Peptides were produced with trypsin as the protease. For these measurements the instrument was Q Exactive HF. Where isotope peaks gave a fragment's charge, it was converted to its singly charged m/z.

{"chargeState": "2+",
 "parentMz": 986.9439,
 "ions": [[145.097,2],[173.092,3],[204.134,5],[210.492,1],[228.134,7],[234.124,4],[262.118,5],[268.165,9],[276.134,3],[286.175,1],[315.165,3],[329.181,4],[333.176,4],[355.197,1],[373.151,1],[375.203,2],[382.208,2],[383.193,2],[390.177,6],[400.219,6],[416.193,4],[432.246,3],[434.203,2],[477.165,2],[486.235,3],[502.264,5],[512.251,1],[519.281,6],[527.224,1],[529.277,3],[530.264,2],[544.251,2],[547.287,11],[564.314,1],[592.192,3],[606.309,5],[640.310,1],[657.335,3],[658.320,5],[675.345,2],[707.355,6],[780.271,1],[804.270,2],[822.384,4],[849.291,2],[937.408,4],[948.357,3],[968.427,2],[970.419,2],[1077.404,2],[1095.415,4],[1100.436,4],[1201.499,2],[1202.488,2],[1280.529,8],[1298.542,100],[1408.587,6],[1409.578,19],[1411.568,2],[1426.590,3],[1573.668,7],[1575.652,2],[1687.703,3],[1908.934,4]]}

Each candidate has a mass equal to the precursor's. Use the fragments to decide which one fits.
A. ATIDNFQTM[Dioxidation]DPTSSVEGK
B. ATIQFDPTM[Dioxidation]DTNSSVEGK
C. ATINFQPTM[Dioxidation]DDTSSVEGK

(C)

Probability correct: 90%
Ions assigned: a2 = 145.097; b2 = 173.092; y2 = 204.134; internal IN = 228.134; internal NF-CO = 234.124; internal NF = 262.118; b3-H2O = 268.165; internal FQ = 276.134; b3 = 286.175; y3-H2O = 315.165; internal TIN = 329.181; y3 = 333.176; internal INF = 375.203; b4-H2O = 382.208; b4-NH3 = 383.193; internal NFQ = 390.177; b4 = 400.219; y4 = 432.246; internal PTM[Dioxidation]D = 477.165; y5 = 519.281; b5-H2O = 529.277; b5-NH3 = 530.264; b5 = 547.287; internal PTM[Dioxidation]DD = 592.192; y6 = 606.309; b6-H2O = 657.335; b6-NH3 = 658.320; b6 = 675.345; y7 = 707.355; y8 = 822.384; y9 = 937.408; y10 = 1100.436; y11 = 1201.499; y12-H2O = 1280.529; y12 = 1298.542; y13-H2O = 1408.587; y13-NH3 = 1409.578; y13 = 1426.590; y14 = 1573.668; y15 = 1687.703